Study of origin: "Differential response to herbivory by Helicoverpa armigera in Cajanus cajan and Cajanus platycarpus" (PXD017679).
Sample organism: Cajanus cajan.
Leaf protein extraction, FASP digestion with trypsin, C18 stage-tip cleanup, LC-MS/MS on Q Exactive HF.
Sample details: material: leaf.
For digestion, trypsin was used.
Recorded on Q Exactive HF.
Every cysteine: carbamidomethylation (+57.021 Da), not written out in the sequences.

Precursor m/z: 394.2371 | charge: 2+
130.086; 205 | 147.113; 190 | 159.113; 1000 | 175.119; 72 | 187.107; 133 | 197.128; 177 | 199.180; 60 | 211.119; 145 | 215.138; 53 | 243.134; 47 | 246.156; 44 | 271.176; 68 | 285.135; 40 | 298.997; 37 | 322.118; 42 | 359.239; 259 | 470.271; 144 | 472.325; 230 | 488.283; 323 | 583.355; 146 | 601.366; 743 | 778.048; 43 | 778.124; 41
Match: SVIEIAR (confidence 0.95); SVEIARL (confidence 0.05)
More than one peptide fits the precursor and some of the fragments.
Formula: C34H62N10O11; Precursor mass error: -0.4 ppm; Neutral mass: 786.460 Da
Interpreted peaks, taking the likeliest candidate:
130.086; 205 none | 147.113; 190 none | 159.113; 1000 a2 | 175.119; 72 y1 | 187.107; 133 b2 | 197.128; 177 none | 199.180; 60 none | 211.119; 145 none | 215.138; 53 int. IE-CO | 243.134; 47 int. IE | 246.156; 44 y2 | 271.176; 68 none | 285.135; 40 none | 298.997; 37 none | 322.118; 42 none | 359.239; 259 y3 | 470.271; 144 y4-H2O | 472.325; 230 none | 488.283; 323 y4 | 583.355; 146 y5-H2O | 601.366; 743 y5 | 778.048; 43 none | 778.124; 41 none